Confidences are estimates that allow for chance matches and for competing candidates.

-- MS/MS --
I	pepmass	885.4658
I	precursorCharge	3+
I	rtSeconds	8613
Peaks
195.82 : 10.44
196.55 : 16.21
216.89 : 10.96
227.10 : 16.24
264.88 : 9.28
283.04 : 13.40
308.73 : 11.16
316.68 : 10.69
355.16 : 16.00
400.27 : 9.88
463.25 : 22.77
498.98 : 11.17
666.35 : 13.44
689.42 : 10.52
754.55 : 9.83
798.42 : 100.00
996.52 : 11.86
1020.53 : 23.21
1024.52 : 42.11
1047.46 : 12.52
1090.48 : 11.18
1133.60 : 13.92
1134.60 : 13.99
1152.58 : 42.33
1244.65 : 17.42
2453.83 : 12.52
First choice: LRWDLNPEQIQQLSDELITNTK [90%]
Mods: none | Precursor error: +1.7 ppm | Matched intensity: 63% | Bond coverage: 7 of 21 | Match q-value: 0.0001 | Source protein: Thimet oligopeptidase (THOP1, A0A671VJU2)
Fragment matches:
798.42: b6
1152.58: b9
1024.52: b8
1020.53: y9
463.25: y4
227.10: internal-PE
355.16: internal-PEQ
1134.60: y10 isotope
1133.60: y10
996.52: a8
689.42: y6

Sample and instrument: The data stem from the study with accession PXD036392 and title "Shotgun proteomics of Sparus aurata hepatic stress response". The analysed material came from Sparus aurata. Recorded for this sample: material: liver; trial: net handling; time: 45 days. The peptides come from proteins digested with trypsin. Spectra were acquired on Q Exactive.